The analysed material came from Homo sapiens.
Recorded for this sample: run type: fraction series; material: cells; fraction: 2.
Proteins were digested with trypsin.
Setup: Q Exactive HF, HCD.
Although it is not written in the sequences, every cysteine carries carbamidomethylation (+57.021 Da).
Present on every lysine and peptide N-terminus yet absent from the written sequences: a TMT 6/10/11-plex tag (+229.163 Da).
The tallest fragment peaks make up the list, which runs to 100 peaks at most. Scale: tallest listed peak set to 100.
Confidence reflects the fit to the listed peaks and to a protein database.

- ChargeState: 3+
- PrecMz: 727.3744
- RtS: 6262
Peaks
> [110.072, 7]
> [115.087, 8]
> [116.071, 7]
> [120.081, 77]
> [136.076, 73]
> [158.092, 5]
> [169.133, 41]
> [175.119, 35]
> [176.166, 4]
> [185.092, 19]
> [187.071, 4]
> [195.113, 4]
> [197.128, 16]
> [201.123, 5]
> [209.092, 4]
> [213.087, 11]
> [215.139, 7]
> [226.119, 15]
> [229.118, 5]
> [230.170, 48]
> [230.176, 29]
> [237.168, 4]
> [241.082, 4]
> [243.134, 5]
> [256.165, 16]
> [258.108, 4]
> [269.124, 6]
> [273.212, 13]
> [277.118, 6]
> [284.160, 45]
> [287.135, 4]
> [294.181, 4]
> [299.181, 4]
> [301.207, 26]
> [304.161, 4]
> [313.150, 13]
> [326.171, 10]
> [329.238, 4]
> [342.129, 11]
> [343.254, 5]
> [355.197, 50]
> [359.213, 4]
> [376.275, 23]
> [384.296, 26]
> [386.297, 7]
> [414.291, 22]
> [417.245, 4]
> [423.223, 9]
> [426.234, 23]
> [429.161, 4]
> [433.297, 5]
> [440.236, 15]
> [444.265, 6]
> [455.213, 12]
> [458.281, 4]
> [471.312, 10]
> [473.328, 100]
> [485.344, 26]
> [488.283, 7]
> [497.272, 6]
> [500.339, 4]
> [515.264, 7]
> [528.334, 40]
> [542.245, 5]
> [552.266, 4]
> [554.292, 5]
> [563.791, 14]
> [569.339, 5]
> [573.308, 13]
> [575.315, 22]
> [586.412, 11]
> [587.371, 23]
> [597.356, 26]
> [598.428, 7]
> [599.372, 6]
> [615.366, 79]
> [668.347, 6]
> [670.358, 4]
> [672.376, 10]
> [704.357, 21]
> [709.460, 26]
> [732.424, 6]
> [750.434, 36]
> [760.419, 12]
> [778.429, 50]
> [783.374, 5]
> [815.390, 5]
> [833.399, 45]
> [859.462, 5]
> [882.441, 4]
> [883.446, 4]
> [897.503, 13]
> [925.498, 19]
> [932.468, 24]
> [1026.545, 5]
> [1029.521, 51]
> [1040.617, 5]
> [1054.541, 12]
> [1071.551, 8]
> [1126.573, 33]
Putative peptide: ALNSYFEPPVEESALER
P(correct): 99%
Chemical formula: C95[13C]4H151N22[15N]O32
Monoisotopic mass: 2179.1000 Da
Intensity explained: 61%
Bond coverage: 16 of 16
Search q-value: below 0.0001
Measured neutral mass: 2179.101 Da
Order taken from the database: none
Labelled peaks: 615.366 b4, 120.081 immonium F, 136.076 immonium Y, 1029.521 y9, 778.429 b5, 230.170 whole tag, 833.399 y7, 169.133 int PV-CO, 528.334 b3, 750.434 a5, 175.119 y1, 1126.573 y10, 301.207 b1, 597.356 b4-H2O, 932.468 y8, 587.371 a4, 414.291 b2, 575.315 y5, 704.357 y6, 925.498 b6, 197.128 int PV, 563.791 y10++, 273.212 a1, 897.503 a6, 760.419 b5-H2O, 1054.541 b7, 455.213 int PVEE, 326.171 int PVE, 423.223 int EPPV, 515.264 y9++, 488.283 y4, 215.139 int LE-CO, 386.297 a2, 277.118 int FE, 783.374 y13++, 1026.545 a7, 229.118 int VE, 815.390 y7-H2O, 158.092 y1-NH3, 542.245 int PVEES, 201.123 int VE-CO, 243.134 int LE, 195.113 int PP, 500.339 a3, 294.181 int PPV, 304.161 y2, 552.266 int PPVEE, 287.135 y2-NH3, 417.245 y3